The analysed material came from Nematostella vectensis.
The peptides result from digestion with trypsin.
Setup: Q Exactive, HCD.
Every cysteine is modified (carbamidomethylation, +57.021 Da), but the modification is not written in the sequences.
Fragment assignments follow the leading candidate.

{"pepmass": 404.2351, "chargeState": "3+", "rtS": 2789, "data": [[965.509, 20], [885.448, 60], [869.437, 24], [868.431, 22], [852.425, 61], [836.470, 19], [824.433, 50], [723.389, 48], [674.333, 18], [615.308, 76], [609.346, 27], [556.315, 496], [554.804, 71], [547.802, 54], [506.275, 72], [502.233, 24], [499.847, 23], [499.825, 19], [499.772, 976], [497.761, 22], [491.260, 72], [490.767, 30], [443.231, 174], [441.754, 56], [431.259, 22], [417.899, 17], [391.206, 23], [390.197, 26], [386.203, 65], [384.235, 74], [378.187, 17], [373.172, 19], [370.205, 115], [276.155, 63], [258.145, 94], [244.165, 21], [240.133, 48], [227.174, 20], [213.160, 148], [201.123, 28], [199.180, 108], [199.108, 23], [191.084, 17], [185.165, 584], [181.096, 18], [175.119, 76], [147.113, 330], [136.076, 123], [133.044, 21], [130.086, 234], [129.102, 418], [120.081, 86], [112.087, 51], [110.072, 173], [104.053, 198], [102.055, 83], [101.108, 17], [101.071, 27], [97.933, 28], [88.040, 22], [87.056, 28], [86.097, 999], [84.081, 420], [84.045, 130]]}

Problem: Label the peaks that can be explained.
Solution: 84.045 = imm E-H2O; 84.081 = imm K-NH3; 86.097 = imm L/I; 87.056 = imm N; 101.071 = imm Q; 101.108 = imm K; 102.055 = imm E; 112.087 = imm R-NH3; 129.102 = y1-H2O+; 130.086 = y1-NH3+; 147.113 = y1+; 185.165 = a2+; 199.180 = int. LL-CO; 213.160 = b2+; 227.174 = int. LL; 258.145 = y2-H2O+; 276.155 = y2+; 373.172 = y3-NH3+; 384.235 = int. LNR; 386.203 = y6++; 390.197 = y3+; 443.231 = y7++; 490.767 = y8-H2O++; 491.260 = y8-NH3++; 499.772 = y8++; 547.802 = y9-NH3++; 556.315 = y9++; 615.308 = y5+; 868.431 = y7-NH3+; 869.437 = y7-NH3+ isotope; 885.448 = y7+

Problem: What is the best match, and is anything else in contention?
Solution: {"VLLNRPQNEK": "very strong, 99%"}

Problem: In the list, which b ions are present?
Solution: b2.

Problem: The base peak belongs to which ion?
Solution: That peak, m/z 86.097, is imm L/I: the immonium ion of leucine or isoleucine.

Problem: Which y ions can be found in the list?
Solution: y1, y2, y3, y5, y6, y7, y8 and y9.

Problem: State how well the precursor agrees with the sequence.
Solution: The theoretical value, m/z 404.2349, yields a relative error of +0.4 ppm.